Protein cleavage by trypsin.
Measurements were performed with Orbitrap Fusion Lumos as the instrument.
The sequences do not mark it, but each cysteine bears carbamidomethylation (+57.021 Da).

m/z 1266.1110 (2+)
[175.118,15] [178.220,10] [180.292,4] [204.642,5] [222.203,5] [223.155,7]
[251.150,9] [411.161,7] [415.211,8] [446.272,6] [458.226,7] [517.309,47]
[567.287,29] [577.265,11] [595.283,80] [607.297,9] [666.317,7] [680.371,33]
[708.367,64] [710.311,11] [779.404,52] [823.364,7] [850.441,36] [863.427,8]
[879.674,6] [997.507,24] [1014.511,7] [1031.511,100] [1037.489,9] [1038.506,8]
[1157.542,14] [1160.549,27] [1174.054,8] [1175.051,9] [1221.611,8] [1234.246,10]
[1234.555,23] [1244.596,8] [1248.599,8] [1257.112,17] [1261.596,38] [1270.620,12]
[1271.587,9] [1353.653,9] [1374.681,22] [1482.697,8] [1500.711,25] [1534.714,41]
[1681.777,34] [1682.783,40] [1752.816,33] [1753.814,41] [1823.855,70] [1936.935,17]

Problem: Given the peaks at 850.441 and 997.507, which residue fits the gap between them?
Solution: The observed gap, 147.066, agrees with the residue mass of phenylalanine (F), 147.068.

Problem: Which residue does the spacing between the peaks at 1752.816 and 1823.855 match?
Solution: gap=71.039; residue=alanine (A); residue mass=71.037

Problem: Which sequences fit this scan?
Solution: LASGEHIAAFCLTEPASGSDAASIR
Probability: 99%

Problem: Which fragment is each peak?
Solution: y(1) = 175.12, internal-HI-CO = 223.16, internal-HI = 251.15, internal-SGEH = 411.16, y(4) = 446.27, b(5) = 458.23, y(5) = 517.31, a(6) = 567.29, b(6)-H2O = 577.27, b(6) = 595.28, a(7) = 680.37, b(7) = 708.37, b(8) = 779.40, b(9) = 850.44, y(9) = 863.43, b(10) = 997.51, y(11) = 1031.51, b(11) = 1157.54, y(12) = 1160.55, y(23)^2 = 1174.05, parent-H2O^2 = 1257.11, y(13) = 1261.60, b(12) = 1270.62, b(13)-H2O = 1353.65, y(14) = 1374.68, b(14)-H2O = 1482.70, b(14) = 1500.71, y(15) = 1534.71, y(16) = 1681.78, y(16) iso1 = 1682.78, y(17) = 1752.82, y(17) iso1 = 1753.81, y(18) = 1823.86, y(19) = 1936.94

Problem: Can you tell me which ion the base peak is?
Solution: The ion at m/z 1031.511 is y(11), corresponding to the last 11 residues (PASGSDAASIR), charge 1+.

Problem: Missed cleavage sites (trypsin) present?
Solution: No site was missed.

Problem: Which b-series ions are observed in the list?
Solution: b5, b6, b7, b8, b9, b10, b11, b12 and b14.